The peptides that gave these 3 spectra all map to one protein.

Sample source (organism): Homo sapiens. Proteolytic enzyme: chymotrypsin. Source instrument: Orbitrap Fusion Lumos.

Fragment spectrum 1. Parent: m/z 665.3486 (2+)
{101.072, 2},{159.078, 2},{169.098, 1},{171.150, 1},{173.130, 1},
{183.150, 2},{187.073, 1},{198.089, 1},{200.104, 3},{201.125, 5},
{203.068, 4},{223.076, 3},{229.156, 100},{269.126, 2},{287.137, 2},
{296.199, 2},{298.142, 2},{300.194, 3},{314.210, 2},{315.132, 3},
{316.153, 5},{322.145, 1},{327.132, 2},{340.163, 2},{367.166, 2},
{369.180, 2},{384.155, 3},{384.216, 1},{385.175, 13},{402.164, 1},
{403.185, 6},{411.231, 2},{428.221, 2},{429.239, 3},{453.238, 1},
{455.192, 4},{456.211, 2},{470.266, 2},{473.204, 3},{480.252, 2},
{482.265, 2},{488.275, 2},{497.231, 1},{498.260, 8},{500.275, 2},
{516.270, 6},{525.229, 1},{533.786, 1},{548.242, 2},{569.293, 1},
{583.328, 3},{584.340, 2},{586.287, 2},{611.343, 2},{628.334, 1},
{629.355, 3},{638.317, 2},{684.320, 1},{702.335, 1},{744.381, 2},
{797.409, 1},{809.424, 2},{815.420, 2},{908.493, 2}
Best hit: SDISLLDAQSAPL
Estimated confidence: 99%
Competing matches: n/a
Fragment ions: 229.156 (y(2)); 300.194 (y(3)); 203.068 (b(2)); 316.153 (b(3)); 403.185 (b(4)); 516.270 (b(5)); 629.355 (b(6)); 744.381 (b(7)); 815.420 (b(8)); 569.293 (y(6)-NH3); 684.320 (y(7)-NH3); 298.142 (b(3)-H2O); 385.175 (b(4)-H2O); 498.260 (b(5)-H2O); 611.343 (b(6)-H2O); 797.409 (b(8)-H2O); 488.275 (a(5)); 159.078 (int. SA); 169.098 (int. AP); 173.130 (int. IS-CO); 187.073 (int. DA); 200.104 (int. AQ); 201.125 (int. IS); 269.126 (int. AQS-H2O); 287.137 (int. AQS); 296.199 (int. ISL-H2O); 314.210 (int. ISL); 315.132 (int. DAQ); 402.164 (int. DAQS); 428.221 (int. LDAQ); 429.239 (int. DISL); 101.072 (Q immonium)

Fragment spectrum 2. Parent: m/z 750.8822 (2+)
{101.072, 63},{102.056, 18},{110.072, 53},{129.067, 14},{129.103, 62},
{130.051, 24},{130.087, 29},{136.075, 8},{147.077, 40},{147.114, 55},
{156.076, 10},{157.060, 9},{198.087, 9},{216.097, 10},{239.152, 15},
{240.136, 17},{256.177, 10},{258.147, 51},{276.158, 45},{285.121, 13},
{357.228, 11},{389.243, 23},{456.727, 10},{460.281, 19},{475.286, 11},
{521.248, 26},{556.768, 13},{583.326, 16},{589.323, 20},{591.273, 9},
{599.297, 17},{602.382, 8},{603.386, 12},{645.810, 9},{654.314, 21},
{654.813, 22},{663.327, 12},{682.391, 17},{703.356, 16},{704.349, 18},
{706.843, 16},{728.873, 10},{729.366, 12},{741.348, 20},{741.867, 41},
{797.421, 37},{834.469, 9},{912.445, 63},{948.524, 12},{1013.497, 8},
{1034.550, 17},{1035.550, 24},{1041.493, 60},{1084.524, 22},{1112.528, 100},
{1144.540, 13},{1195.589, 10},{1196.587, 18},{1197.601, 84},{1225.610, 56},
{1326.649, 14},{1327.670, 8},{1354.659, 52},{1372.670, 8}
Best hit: VRTPEVDDEALEK
Estimated confidence: 99%
Competing matches: n/a
Fragment ions: 147.114 (y(1)); 276.158 (y(2)); 389.243 (y(3)); 460.281 (y(4)); 589.323 (y(5)); 704.349 (y(6)); 1144.540 (y(10)); 256.177 (b(2)); 357.228 (b(3)); 583.326 (b(5)); 682.391 (b(6)); 797.421 (b(7)); 912.445 (b(8)); 456.727 (b(8)++); 1041.493 (b(9)); 521.248 (b(9)++); 1112.528 (b(10)); 556.768 (b(10)++); 1225.610 (b(11)); 1354.659 (b(12)); 129.103 (y(1)-H2O); 130.087 (y(1)-NH3); 258.147 (y(2)-H2O); 239.152 (b(2)-NH3); 1013.497 (a(9)); 1084.524 (a(10)); 1326.649 (a(12)); 102.056 (E immonium); 1327.670 (a(12) isotope)

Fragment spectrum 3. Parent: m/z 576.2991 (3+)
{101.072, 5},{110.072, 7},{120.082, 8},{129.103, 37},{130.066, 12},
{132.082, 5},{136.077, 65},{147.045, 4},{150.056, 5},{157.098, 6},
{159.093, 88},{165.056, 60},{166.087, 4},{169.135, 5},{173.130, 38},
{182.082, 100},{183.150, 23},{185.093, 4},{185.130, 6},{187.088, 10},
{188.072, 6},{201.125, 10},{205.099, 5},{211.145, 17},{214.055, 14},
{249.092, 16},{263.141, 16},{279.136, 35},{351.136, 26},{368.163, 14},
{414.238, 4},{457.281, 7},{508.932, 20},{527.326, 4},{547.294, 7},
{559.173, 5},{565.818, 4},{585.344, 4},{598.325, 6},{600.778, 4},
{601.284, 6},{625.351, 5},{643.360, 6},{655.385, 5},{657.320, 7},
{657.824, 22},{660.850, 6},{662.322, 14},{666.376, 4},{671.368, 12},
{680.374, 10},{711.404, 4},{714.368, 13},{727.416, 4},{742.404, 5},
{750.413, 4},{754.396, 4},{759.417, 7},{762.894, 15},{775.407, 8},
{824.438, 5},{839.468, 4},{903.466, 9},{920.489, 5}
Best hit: TM[Oxidation]KGLDIQKVAGTWY
Estimated confidence: 99%
Competing matches: n/a
Fragment ions: 182.082 (y(1)); 368.163 (y(2)); 824.438 (y(7)); 249.092 (b(2)); 547.294 (b(5)); 662.322 (b(6)); 775.407 (b(7)); 903.466 (b(8)); 565.818 (b(10)++); 680.374 (b(13)++); 185.093 (b(2)-CH4SO); 598.325 (b(6)-CH4SO); 711.404 (b(7)-CH4SO); 839.468 (b(8)-CH4SO); 671.368 (b(13)-H2O++); 414.238 (int. KGLD); 101.072 (Q immonium); 136.077 (Y immonium); 159.093 (W immonium)

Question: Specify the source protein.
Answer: Beta-lactoglobulin (LGB, P02754, Bos taurus).

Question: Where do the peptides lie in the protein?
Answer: TMKGLDIQKVAGTWY (22-36), SDISLLDAQSAPL (43-55), VRTPEVDDEALEK (139-151).

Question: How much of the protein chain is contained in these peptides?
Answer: Coverage by residue: 41 of 178 (23%).